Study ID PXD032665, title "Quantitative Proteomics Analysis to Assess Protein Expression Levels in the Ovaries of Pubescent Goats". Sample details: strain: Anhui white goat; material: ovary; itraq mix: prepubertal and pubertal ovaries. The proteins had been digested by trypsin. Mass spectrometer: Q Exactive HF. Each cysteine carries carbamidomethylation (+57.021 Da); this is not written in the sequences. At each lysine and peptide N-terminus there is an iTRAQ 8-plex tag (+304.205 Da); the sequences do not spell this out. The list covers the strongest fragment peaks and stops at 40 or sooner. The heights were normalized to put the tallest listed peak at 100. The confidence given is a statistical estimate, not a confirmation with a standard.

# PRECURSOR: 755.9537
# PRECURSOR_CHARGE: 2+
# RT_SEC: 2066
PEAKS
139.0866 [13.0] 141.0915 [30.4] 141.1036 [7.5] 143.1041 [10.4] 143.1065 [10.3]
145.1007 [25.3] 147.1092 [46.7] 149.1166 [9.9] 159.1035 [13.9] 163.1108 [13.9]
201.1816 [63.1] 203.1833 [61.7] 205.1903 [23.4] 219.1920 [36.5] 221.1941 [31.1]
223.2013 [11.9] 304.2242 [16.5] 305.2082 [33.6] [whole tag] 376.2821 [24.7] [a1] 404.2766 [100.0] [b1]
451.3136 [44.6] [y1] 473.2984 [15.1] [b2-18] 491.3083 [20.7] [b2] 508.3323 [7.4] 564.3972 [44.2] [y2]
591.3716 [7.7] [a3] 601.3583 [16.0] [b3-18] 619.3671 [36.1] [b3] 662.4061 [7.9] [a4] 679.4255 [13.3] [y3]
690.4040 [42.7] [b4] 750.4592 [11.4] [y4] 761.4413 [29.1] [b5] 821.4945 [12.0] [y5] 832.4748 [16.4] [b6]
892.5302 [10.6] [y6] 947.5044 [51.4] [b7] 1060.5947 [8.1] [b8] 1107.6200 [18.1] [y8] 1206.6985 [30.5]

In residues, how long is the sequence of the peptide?
Peptide length = 9 residues.

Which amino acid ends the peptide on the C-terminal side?
K (lysine).

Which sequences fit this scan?
VSQAAADLK
How sure: almost certain, 99%

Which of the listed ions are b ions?
b1, b2, b3, b4, b5, b6, b7 and b8.

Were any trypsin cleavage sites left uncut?
No, none.

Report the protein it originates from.
Guanine nucleotide-binding protein subunit gamma (A0A8C2XWV7), residues 35 to 43; number of other genes with the same peptide: 2.

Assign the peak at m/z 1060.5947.
m/z 1060.5947 corresponds to b8, i.e. the first 8 residues (VSQAAADL), charge 1+.